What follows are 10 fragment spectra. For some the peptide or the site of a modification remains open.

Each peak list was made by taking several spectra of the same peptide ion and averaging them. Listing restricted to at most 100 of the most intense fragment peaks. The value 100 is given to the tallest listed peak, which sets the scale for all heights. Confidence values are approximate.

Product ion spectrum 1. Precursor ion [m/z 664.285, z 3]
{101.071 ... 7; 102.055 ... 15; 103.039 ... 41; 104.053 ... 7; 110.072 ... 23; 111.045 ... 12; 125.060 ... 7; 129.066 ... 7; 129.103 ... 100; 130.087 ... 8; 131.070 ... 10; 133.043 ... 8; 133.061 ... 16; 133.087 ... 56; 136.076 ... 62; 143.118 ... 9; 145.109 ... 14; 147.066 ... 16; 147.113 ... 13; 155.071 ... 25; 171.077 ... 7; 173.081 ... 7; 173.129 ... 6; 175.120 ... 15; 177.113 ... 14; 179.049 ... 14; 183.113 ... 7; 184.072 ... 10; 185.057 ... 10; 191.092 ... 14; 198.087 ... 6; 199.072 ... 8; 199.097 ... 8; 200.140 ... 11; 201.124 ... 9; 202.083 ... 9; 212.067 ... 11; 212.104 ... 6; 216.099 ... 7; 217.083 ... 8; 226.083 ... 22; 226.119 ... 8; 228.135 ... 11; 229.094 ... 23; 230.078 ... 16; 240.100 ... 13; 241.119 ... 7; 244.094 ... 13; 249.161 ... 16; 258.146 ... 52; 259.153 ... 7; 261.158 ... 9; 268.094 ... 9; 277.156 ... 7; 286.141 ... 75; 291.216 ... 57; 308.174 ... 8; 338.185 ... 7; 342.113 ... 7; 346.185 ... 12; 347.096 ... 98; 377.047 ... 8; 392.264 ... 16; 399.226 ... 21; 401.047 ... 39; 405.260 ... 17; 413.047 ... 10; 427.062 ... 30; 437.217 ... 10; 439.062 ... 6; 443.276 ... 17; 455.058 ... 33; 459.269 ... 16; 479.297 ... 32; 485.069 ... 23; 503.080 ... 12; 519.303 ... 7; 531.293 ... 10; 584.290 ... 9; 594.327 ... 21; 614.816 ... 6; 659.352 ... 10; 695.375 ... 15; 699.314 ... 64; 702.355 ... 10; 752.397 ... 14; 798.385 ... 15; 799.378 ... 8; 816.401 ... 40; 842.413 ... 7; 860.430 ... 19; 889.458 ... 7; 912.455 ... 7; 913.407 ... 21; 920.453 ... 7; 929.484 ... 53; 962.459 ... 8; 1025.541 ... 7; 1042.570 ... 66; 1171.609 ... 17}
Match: (+144.10)-YEFDVDS(+79.97)SETDSTK(+144.10)
Assignment confidence: 0.50
Lower-ranked matches: (+144.10)-YEFDVDSS(+79.97)ETDSTK(+144.10), probability 0.50
Fragment ions (top candidate): b4 = 699.31, imm Y = 136.08, y1 = 291.22, y3 = 479.30, y4 = 594.33, b6 = 913.41, y2 = 392.26, imm E = 102.06, b5 = 798.39, y5 = 695.38, intact tag = 145.11, b2 = 437.22, b3 = 584.29, b5 isotope = 799.38, b1 = 308.17

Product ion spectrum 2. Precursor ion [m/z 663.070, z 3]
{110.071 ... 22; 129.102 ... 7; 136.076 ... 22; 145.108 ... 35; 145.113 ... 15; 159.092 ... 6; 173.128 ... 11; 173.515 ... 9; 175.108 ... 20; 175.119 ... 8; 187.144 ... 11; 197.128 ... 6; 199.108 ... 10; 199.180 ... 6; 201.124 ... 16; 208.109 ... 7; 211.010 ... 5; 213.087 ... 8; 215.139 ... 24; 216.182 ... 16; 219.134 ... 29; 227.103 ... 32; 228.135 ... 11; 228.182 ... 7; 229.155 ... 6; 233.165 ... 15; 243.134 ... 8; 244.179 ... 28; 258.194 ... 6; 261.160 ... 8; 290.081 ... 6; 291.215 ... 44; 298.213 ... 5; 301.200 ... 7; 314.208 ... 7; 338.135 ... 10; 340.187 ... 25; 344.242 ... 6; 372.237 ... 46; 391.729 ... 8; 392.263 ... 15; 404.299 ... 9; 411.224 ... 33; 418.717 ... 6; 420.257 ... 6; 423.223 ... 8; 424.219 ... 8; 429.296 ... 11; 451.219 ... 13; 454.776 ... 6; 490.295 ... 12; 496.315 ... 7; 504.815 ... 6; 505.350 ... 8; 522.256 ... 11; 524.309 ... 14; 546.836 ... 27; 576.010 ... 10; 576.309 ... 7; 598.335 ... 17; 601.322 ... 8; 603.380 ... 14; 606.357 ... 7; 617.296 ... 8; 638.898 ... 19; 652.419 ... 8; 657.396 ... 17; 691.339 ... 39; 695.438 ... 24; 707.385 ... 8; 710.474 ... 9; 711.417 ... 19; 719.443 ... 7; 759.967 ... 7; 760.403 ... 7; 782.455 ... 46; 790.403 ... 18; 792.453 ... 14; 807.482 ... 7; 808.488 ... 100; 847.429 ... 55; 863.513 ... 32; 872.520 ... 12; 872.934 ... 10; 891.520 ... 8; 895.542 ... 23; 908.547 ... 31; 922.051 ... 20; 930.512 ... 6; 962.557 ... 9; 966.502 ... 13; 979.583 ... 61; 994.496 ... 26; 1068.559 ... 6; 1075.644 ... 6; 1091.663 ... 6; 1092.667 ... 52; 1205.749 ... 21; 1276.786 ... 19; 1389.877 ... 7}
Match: (+144.10)-VQPELAILAVNTFRK(+144.10)
Assignment confidence: 0.99
Fragment ions: y13 2+ = 808.49, y7 = 979.58, y8 = 1092.67, b6 = 782.46, b2 = 372.24, y1 = 291.22, intact tag = 145.11, internal-PELA = 411.22, internal-PE = 227.10, y14-H2O 2+ = 863.51, y6 = 908.55, b1 = 244.18, y8 2+ = 546.84, internal-PEL = 340.19, y4 = 695.44, internal-EL-CO = 215.14, b7 = 895.54, y9 = 1205.75, b5 = 711.42, y10 = 1276.79, y10 2+ = 638.90, b4 = 598.34, p-NH3 3+ = 657.40, a1 = 216.18, y5-NH3 = 792.45, y9 2+ = 603.38, internal-PELAI = 524.31, y7 2+ = 490.30, y14 2+ = 872.52, internal-PE-CO = 199.11, y7-NH3 = 962.56, y6-NH3 = 891.52, internal-EL = 243.13, y11 = 1389.88, y12 2+ = 759.97, y8-NH3 = 1075.64, y6 2+ = 454.78, a2 = 344.24, internal-LAI = 298.21

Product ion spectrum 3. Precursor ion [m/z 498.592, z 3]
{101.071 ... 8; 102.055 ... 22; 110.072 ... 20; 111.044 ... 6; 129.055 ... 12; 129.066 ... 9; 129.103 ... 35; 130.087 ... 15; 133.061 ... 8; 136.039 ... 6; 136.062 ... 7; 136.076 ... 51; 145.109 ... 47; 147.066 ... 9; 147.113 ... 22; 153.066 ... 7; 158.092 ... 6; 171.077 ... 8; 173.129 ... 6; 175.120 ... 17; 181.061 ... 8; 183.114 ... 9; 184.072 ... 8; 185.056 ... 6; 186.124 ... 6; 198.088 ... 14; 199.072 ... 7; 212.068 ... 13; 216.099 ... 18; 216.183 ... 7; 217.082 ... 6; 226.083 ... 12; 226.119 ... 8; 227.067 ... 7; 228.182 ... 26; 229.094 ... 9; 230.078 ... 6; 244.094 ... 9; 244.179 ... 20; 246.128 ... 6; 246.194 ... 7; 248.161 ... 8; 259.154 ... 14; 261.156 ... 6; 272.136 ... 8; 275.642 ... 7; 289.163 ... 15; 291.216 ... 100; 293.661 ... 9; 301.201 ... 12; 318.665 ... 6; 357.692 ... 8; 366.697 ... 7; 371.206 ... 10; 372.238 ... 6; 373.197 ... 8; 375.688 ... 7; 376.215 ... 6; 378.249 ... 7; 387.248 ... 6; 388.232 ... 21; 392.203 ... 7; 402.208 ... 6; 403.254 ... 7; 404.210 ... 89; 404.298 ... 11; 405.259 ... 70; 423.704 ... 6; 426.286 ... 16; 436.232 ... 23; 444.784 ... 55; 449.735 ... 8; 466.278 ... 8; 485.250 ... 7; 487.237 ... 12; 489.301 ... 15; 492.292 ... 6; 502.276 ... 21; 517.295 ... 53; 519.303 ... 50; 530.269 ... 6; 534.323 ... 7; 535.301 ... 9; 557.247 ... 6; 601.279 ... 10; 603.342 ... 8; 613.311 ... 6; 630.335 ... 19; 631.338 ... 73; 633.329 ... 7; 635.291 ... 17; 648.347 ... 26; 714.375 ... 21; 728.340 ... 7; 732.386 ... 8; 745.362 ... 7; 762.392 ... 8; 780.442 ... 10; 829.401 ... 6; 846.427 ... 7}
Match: (+144.10)-VC(+57.02)LNTNENNK(+144.10)
Assignment confidence: 0.99
Fragment ions: y1 = 291.22, b2 = 404.21, b4 = 631.34, y2 = 405.26, b3 = 517.30, y3 = 519.30, intact tag = 145.11, y4 = 648.35, imm E = 102.06, y2-NH3 = 388.23, b5-H2O = 714.38, y3-NH3 = 502.28, b1 = 244.18, y4-H2O = 630.34, internal-NT = 216.10, a3 = 489.30, internal-NT-H2O = 198.09, internal-NE-H2O = 226.08, internal-NE = 244.09, internal-NN = 229.09, a4 = 603.34, y5 = 762.39, b5 = 732.39, y5-NH3 = 745.36, b6 = 846.43, a1 = 216.18, y2-H2O = 387.25, y6-NH3 2+ = 423.70, b6-NH3 = 829.40, a2 = 376.22

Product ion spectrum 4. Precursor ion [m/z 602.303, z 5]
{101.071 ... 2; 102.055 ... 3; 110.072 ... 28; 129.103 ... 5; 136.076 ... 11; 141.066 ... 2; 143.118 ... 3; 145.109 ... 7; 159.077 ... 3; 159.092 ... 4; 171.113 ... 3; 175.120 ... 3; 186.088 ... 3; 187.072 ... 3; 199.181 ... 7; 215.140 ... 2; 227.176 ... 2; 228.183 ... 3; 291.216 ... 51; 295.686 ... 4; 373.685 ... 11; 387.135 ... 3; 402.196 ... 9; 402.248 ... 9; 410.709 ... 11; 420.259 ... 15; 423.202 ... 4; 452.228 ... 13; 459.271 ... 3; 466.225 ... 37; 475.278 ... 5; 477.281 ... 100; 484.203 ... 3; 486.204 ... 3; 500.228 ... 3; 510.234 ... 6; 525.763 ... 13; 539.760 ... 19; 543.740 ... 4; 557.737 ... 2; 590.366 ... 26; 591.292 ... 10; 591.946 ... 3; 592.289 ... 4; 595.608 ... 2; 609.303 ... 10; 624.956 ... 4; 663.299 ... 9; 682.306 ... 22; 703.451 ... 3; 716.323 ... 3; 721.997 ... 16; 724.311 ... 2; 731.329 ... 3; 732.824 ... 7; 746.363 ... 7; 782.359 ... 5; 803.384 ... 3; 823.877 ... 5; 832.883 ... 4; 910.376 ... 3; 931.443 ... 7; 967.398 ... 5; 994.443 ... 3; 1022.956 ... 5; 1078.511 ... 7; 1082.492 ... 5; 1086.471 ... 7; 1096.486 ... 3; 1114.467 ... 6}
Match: (+144.10)-YDSVHGQFPC(+57.02)EVTHADGFLLIGEK(+144.10)
Assignment confidence: 0.99
Fragment ions: y3 = 477.28, y1 = 291.22, b7 2+ = 466.23, imm H = 110.07, y4 = 590.37, b17 3+ = 682.31, b8 2+ = 539.76, y2 = 420.26, b5 2+ = 373.69, imm Y = 136.08, b4 = 609.30, b4-H2O = 591.29, b6 2+ = 402.20, b16 3+ = 663.30, y2-H2O = 402.25, b8 = 1078.51, b7 = 931.44, b5 = 746.36, b11 2+ = 732.82, intact tag = 145.11, internal-LL-CO = 199.18, b3 = 510.23, b12 2+ = 782.36, b17 2+ = 1022.96, b13-H2O 2+ = 823.88, b2 = 423.20, b15 3+ = 624.96, b13 2+ = 832.88, b4-H2O isotope = 592.29, y4 2+ = 295.69, imm E = 102.06, b18 2+ = 1096.49, b18 3+ = 731.33, y3-H2O = 459.27, internal-IG = 171.11, b6 = 803.38, internal-PC(+57.02)E = 387.14, internal-IG-CO = 143.12, internal-AD-CO = 159.08, internal-GQ = 186.09, internal-PC(+57.02)EV = 486.20, y5 = 703.45, internal-AD = 187.07, b16 2+ = 994.44, internal-LL = 227.18, b11-NH3 2+ = 724.31, imm Q = 101.07

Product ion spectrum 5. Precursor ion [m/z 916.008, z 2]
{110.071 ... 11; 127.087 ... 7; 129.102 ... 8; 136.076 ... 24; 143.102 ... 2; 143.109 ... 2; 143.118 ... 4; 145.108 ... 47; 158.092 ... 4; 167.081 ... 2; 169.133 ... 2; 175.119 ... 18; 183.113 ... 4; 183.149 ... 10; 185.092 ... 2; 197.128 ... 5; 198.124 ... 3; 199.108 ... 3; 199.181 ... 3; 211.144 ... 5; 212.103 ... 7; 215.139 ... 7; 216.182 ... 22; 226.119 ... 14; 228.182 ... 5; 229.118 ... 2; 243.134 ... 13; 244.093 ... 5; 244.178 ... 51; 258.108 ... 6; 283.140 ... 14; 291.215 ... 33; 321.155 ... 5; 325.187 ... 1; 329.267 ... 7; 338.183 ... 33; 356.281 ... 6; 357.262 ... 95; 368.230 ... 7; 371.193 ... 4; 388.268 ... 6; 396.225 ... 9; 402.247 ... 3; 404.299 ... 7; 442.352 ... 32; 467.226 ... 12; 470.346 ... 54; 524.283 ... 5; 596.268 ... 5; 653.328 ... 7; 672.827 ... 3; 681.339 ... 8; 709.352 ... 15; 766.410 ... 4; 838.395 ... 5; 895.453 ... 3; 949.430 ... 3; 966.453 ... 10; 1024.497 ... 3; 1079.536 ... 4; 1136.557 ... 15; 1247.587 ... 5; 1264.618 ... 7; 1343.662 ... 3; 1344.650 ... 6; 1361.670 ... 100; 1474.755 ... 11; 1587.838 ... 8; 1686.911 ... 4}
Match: (+144.10)-VLLPQGIQELEEYR
Assignment confidence: 0.99
Fragment ions: y11 = 1361.67, b2 = 357.26, b3 = 470.35, b1 = 244.18, intact tag = 145.11, y2 = 338.18, a3 = 442.35, imm Y = 136.08, a1 = 216.18, y1 = 175.12, y9 = 1136.56, y5 = 709.35, internal-PQG = 283.14, internal-PQ = 226.12, internal-EL = 243.13, y3 = 467.23, y12 = 1474.76, y7 = 966.45, internal-LP-CO = 183.15, internal-LPQG = 396.23, y11 2+ = 681.34, y13 = 1587.84, a2 = 329.27, internal-EL-CO = 215.14, internal-PQGIQE = 653.33, y10 = 1264.62, y11-NH3 = 1344.65, internal-QE = 258.11, y6 = 838.40, internal-LP = 211.14, y4 = 596.27, y2-NH3 = 321.16, internal-PQGIQ = 524.28, y10-NH3 = 1247.59, y1-NH3 = 158.09, internal-IQE = 371.19, y8 = 1079.54, y11-H2O = 1343.66, y11-NH3 2+ = 672.83, y7-NH3 = 949.43, internal-PQ-CO = 198.12

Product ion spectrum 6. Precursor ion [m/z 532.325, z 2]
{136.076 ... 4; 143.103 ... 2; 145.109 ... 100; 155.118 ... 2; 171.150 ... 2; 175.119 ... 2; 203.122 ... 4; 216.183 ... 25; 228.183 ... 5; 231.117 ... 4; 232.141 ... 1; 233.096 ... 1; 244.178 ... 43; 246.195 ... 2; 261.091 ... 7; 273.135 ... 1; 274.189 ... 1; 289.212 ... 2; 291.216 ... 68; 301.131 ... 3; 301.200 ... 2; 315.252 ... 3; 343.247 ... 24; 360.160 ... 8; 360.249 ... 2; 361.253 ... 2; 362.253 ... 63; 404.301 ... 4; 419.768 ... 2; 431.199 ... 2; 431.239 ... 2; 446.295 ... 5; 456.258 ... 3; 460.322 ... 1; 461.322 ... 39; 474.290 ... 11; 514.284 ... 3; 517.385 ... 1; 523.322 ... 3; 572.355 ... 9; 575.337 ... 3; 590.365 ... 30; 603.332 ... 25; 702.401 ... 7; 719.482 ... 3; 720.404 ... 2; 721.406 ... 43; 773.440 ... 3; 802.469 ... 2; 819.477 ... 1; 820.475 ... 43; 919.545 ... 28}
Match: (+144.10)-VVMEVAK(+144.10)
Assignment confidence: 0.99
Fragment ions: intact tag = 145.11, y1 = 291.22, y2 = 362.25, b1 = 244.18, y5 = 721.41, y6 = 820.48, y3 = 461.32, y4 = 590.37, a1 = 216.18, b4 = 603.33, b2 = 343.25, b3 = 474.29, y4-H2O = 572.36, internal-VME = 360.16, b5 = 702.40, internal-ME = 261.09, a3 = 446.30, internal-VM = 231.12, internal-VM-CO = 203.12, a4 = 575.34, p-H2O 2+ = 523.32, a2 = 315.25, b6 = 773.44, internal-MEVA = 431.20, y6-H2O = 802.47, internal-ME-CO = 233.10, y1-NH3 = 274.19

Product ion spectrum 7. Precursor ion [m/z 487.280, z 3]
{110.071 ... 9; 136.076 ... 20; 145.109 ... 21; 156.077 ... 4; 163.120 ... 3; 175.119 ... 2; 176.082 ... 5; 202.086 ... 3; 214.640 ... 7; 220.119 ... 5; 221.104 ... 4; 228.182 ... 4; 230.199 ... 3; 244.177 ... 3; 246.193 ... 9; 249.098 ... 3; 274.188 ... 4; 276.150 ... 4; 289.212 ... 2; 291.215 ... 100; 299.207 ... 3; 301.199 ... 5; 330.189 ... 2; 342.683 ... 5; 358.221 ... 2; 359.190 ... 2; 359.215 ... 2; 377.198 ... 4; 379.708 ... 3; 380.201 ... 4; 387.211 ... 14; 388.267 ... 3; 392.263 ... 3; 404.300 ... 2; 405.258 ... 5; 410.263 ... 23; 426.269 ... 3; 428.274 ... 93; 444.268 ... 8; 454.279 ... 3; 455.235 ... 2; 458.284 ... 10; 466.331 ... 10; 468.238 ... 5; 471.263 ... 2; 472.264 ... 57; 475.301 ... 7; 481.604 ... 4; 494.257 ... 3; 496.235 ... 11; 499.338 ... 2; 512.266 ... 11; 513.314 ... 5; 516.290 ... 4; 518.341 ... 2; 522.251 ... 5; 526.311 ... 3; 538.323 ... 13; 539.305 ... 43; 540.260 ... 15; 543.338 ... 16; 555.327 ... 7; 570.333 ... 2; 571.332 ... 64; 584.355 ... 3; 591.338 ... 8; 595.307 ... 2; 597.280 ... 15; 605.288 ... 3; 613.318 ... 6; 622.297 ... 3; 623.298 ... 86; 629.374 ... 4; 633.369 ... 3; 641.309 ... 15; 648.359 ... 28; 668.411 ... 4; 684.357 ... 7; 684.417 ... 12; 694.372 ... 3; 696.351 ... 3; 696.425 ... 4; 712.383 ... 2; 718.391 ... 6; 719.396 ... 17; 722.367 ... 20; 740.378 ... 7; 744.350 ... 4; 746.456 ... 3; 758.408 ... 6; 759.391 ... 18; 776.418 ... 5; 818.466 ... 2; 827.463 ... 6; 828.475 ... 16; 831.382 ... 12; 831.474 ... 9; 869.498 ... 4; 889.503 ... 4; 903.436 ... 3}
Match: (+144.10)-VNNVIQGYHK(+144.10)
Assignment confidence: 0.99
Fragment ions: y1 = 291.22, y2 = 428.27, b4 = 571.33, b3 = 472.26, y4 = 648.36, y2-H2O = 410.26, intact tag = 145.11, imm Y = 136.08, y5-NH3 = 759.39, a4 = 543.34, b5 = 684.42, imm H = 110.07, a3 = 444.27, y3 = 591.34, y2 2+ = 214.64, y5 = 776.42, y5-NH3 2+ = 380.20, y6 = 889.50, y1-NH3 = 274.19, p-NH3 3+ = 481.60, b7 = 869.50, b1 = 244.18, b2 = 358.22, b3-NH3 = 455.24, y7 3+ = 330.19

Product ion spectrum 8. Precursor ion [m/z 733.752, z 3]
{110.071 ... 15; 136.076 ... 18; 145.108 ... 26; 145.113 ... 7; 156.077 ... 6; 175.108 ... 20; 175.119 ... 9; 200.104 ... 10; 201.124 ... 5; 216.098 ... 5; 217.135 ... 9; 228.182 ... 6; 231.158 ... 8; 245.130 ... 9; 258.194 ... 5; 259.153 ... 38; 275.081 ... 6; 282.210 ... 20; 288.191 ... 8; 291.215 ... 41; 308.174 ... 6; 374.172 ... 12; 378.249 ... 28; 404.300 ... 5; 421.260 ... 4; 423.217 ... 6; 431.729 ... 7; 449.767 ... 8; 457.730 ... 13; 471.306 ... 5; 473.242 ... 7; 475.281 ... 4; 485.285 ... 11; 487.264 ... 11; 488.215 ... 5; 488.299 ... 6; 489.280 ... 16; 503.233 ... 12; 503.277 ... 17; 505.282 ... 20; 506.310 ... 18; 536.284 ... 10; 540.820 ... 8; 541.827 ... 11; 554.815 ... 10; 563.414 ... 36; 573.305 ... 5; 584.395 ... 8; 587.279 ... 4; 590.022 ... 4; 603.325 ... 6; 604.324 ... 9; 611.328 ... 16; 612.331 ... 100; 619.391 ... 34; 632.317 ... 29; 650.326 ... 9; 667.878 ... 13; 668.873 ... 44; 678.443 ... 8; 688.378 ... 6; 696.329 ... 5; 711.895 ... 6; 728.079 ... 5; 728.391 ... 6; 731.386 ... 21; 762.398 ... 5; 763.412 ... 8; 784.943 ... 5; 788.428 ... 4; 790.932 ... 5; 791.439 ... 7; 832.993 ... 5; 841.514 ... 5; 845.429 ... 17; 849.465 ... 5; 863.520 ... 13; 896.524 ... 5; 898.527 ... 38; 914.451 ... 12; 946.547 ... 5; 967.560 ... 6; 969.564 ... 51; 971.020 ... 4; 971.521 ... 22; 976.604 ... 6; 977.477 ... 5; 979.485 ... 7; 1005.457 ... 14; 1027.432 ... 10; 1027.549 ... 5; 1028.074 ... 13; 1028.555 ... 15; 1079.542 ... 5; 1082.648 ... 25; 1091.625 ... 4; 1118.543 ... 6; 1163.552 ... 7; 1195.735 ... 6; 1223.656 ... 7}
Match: (+144.10)-YIDK(+144.10)SNVDIMILQSK(+144.10)
Assignment confidence: 0.99
Fragment ions: b8 2+ = 612.33, b9 2+ = 668.87, y1 = 291.22, y4 = 619.39, y2 = 378.25, intact tag = 145.11, b6 2+ = 505.28, y3 = 506.31, imm Y = 136.08, y3-NH3 = 489.28, y6 = 863.52, b7 2+ = 554.82, b3 = 536.28, internal-DIMI = 473.24, b8 = 1223.66, b11 2+ isotope = 791.44, y3-H2O = 488.30, b8-H2O 2+ = 603.33, b1 = 308.17, y7 = 976.60, y14 2+ = 946.55, p-NH3 3+ = 728.08, internal-IMIL = 471.31, b11 2+ = 790.93, b2 = 421.26, y8 = 1091.63

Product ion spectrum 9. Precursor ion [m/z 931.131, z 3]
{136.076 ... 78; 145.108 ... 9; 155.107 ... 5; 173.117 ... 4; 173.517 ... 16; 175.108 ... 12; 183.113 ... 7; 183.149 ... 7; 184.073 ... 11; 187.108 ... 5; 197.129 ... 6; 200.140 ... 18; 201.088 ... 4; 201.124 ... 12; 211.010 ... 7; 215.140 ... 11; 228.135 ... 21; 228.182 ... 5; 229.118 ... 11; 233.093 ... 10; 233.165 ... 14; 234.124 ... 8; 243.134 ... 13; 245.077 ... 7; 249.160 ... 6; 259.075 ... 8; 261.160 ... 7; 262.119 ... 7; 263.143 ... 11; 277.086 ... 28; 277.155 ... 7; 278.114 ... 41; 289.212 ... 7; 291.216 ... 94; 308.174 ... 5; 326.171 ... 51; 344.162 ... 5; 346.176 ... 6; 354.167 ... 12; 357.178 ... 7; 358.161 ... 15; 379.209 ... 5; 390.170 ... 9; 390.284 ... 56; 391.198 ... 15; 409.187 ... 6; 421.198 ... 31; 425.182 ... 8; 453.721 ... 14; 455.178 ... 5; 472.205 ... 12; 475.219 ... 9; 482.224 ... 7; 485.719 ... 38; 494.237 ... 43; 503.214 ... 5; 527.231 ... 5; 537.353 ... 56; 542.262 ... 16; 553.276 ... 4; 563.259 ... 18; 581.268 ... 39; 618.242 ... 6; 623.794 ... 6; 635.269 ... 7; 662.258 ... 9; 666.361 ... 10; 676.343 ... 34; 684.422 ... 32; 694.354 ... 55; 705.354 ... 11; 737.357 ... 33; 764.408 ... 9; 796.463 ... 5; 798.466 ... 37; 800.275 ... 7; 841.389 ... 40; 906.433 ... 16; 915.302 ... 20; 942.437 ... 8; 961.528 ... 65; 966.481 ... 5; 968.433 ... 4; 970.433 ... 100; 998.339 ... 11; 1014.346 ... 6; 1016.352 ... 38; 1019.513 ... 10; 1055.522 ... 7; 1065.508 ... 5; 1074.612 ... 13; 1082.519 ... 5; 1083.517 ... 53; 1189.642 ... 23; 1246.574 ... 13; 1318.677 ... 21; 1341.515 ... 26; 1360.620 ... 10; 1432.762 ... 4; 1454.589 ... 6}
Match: (+144.10)-YADSIM(+15.99)ELYNLEDIYNFFVK(+144.10)
Assignment confidence: 0.99
Fragment ions: b7 = 970.43, y1 = 291.22, imm Y = 136.08, y6 = 961.53, y3 = 537.35, y2 = 390.28, b5 = 694.35, b8 = 1083.52, b3 = 494.24, internal-YN = 278.11, b6 = 841.39, b4 = 581.27, y5 = 798.47, b5-H2O = 676.34, y4 = 684.42, internal-M(+15.99)E = 277.09, y8 = 1189.64, y9 = 1318.68, internal-NL = 228.14, b4-H2O = 563.26, internal-NL-CO = 200.14, b7-CH4SO = 906.43, internal-LED = 358.16, internal-LYN = 391.20, y7 = 1074.61, b9 = 1246.57, internal-EL = 243.13, internal-NLED = 472.21, internal-SI = 201.12, internal-EL-CO = 215.14, internal-DI = 229.12, b10 = 1360.62, a5 = 666.36, b8-CH4SO = 1019.51, intact tag = 145.11, internal-IM(+15.99)E = 390.17, y11-H2O 2+ = 764.41, a7 = 942.44, internal-NF-CO = 234.12, internal-M(+15.99)E-H2O = 259.08, internal-YNF = 425.18, a8 = 1055.52, internal-ED = 245.08, internal-NF = 262.12, internal-NLE = 357.18, internal-SI-H2O = 183.11, internal-LY = 277.16, internal-NFF = 409.19, internal-LY-CO = 249.16, b2 = 379.21, b1 = 308.17, b8-H2O = 1065.51, a4 = 553.28

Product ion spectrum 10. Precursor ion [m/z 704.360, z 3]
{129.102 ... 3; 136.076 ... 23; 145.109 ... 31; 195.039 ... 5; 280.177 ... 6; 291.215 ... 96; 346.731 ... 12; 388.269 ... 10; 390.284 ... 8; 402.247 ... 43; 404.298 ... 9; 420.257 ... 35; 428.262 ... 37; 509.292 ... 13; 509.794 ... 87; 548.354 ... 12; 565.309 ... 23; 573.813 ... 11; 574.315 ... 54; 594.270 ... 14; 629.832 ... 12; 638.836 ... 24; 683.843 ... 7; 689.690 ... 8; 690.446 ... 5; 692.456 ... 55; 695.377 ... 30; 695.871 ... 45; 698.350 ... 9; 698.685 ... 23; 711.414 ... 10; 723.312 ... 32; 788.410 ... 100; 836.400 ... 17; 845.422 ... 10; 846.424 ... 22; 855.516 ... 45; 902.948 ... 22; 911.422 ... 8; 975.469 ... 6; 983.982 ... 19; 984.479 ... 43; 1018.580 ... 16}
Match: (+144.10)-YNNGELEEYYK(+144.10)EK(+144.10)
Assignment confidence: 0.99
Fragment ions: y10 2+ = 788.41, y1 = 291.22, y5 2+ = 509.79, y3 = 692.46, y6 2+ = 574.32, y8 2+ isotope = 695.87, y4 = 855.52, y2-H2O = 402.25, y4 2+ = 428.26, y2 = 420.26, intact tag = 145.11, y8 2+ = 695.38, y7 2+ = 638.84, imm Y = 136.08, p-NH3 3+ = 698.69, y6-H2O 2+ = 565.31, y5 = 1018.58, y3 2+ = 346.73, y7-H2O 2+ = 629.83, p-H2O 3+ = 698.35, a1 = 280.18

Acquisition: Organism(s): Plasmodium falciparum. Precursors were fragmented using HCD.